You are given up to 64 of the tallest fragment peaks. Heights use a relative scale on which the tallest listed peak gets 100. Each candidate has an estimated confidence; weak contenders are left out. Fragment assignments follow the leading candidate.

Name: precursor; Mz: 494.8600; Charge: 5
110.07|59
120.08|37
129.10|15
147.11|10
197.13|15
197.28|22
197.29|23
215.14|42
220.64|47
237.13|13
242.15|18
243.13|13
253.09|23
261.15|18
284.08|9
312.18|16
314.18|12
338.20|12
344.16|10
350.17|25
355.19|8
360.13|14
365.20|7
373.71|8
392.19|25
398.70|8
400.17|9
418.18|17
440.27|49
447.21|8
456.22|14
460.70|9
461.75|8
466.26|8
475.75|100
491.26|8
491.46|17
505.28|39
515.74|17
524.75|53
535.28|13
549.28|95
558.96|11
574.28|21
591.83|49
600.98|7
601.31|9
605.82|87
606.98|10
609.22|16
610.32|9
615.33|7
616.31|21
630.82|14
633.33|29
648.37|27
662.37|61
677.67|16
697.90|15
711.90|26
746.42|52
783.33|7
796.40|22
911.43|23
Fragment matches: Imm-H 110.07 | Imm-F 120.08 | y_1-H2O 129.10 | y_1 147.11 | y_3++ 220.64 | int VH 237.13 | int HD 253.09 | b_4++ 314.18 | y_9+++ 350.17 | y_6++ 355.19 | y_7++ 398.70 | y_3 440.27 | y_8-H2O++ 447.21 | y_8++ 456.22 | b_7++ 475.75 | parent-H2O^5 491.26 | parent-NH3^5 491.46 | y_9-H2O++ 515.74 | y_9++ 524.75 | b_8++ 549.28 | b_13+++ 558.96 | y_10++ 574.28 | b_9++ 605.82 | b_15+++ 606.98 | b_4-NH3 610.32 | y_11++ 630.82 | b_10++ 662.37 | b_17+++ 677.67 | b_11++ 711.90 | y_7 796.40 | y_8 911.43
Best match: RRWQPPEFLLVHDSGPDHRK (0.99)
Modified residues: none
Bonds covered: 12 of 19
Protein's organism: Homo sapiens
Neutral mass: 2469.264 Da
Residues whose order the peaks leave open: R1-Q4, P5-E7, P16-D17, H18-R19

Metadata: The sample material stems from Homo sapiens. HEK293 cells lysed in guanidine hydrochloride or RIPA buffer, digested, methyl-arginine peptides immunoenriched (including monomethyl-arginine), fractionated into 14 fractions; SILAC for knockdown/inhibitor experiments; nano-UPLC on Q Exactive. Recorded for this sample: strain: HEK293; material: cells; method: SILAC labelling; fraction: 05. The digest was prepared with trypsin. Fragmented by HCD.